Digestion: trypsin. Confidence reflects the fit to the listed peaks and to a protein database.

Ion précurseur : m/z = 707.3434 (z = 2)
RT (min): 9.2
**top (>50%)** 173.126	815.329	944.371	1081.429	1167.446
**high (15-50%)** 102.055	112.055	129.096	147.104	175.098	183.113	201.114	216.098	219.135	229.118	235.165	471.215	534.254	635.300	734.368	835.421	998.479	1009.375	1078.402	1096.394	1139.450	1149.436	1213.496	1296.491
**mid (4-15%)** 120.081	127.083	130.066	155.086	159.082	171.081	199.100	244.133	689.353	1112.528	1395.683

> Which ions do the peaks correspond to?
534.254 y(5), 635.300 y(6) +T, 734.368 y(7) +V, 835.421 y(8) +T, 998.479 y(9) +Y, 1112.528 y(10) +N, 183.113 b(2)-H2O, 173.126 a(2), 102.055 Imm-E

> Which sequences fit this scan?
SITNYTVTSENGK (99%)

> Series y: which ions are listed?
y5, y6, y7, y8, y9 and y10.

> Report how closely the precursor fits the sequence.
The m/z calculates to 707.3464, so the error is -4.3 ppm.

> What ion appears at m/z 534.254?
The annotation at m/z 534.254 is y(5), which stands for the last 5 residues (SENGK), charge 1+.